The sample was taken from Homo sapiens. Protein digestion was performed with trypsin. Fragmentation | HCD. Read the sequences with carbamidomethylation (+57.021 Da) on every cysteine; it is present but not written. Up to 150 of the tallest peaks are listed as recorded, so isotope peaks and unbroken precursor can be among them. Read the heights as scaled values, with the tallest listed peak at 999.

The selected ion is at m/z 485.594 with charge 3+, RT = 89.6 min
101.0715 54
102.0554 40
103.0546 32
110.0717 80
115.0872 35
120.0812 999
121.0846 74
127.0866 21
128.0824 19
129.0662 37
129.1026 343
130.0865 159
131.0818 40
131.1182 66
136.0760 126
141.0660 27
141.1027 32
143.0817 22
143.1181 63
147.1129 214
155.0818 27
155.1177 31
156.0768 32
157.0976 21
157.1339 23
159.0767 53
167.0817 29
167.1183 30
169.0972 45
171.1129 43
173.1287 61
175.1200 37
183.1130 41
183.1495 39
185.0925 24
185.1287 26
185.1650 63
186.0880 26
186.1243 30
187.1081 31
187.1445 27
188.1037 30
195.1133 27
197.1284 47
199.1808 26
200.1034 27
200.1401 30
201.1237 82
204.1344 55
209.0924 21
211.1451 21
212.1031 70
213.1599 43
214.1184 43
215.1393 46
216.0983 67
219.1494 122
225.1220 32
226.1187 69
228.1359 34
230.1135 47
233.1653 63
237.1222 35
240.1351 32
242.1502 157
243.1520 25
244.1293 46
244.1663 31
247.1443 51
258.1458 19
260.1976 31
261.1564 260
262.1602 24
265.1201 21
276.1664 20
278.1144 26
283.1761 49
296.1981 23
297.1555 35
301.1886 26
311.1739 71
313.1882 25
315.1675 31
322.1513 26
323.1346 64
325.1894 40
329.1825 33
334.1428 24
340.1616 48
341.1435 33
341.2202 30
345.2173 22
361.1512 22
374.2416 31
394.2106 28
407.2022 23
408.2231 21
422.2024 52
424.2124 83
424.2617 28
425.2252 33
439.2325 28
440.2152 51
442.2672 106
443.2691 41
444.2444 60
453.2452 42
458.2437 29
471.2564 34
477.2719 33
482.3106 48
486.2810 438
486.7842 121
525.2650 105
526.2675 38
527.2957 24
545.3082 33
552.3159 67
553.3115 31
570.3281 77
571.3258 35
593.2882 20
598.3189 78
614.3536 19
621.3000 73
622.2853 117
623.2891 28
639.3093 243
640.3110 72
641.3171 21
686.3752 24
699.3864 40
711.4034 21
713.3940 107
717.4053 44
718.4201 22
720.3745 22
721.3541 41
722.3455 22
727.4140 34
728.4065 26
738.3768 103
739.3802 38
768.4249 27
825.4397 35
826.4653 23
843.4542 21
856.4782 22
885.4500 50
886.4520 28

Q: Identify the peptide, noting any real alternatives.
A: LQAGTVFVNTYNK (prob. 99%)

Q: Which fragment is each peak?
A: 120.0812 is Imm-F, 129.1026 is y1-H2O+, 261.1564 is y2+, 639.3093 is y5+, 147.1129 is y1+, 130.0865 is y1-NH3+, 242.1502 is b2+, 136.0760 is Imm-Y, 219.1494 is int. VF-CO, 622.2853 is y5-NH3+, 525.2650 is y4+, 738.3768 is y6+, 424.2124 is y3+, 201.1237 is int. TV, 598.3189 is y11-H2O++, 570.3281 is b6+, 121.0846 is Imm-F isotope, 621.3000 is y5-H2O+, 640.3110 is y5+ isotope, 212.1031 is int. AGT-H2O, 216.0983 is int. NT, 552.3159 is b6-H2O+, 173.1287 is int. TV-CO, 101.0715 is Imm-Q, 159.0767 is int. GT, 247.1443 is int. VF, 885.4500 is y7+, 230.1135 is int. AGT, 244.1293 is y2-NH3+, 214.1184 is int. VN, 453.2452 is b5-H2O+, 721.3541 is y6-NH3+, 183.1130 is int. TV-H2O, 131.0818 is y2++, 699.3864 is b7-H2O+, 526.2675 is y4+ isotope, 739.3802 is y6+ isotope, 129.0662 is int. AG, 237.1222 is int. TY-CO, 297.1555 is int. VNT-H2O, 471.2564 is b5+, 329.1825 is int. AGTV, 240.1351 is int. GTV-H2O, 225.1220 is b2-NH3+, 315.1675 is int. VNT, 188.1037 is int. NT-CO, 186.1243 is int. VN-CO, 623.2891 is y5-NH3+ isotope, 886.4520 is y7+ isotope, 200.1034 is int. QA, 141.0660 is int. GT-H2O, 278.1144 is int. YN, 313.1882 is b3+, 243.1520 is b2+ isotope, 262.1602 is y2+ isotope, 720.3745 is y6-H2O+, 641.3171 is y5+ 2nd isotope, 265.1201 is int. TY, 258.1458 is int. GTV

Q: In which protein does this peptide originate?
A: Cytosolic 10-formyltetrahydrofolate dehydrogenase (ALDH1L1, O75891), residues 853 to 865.

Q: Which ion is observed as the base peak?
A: That's Imm-F at m/z 120.0812, in other words the immonium ion of phenylalanine.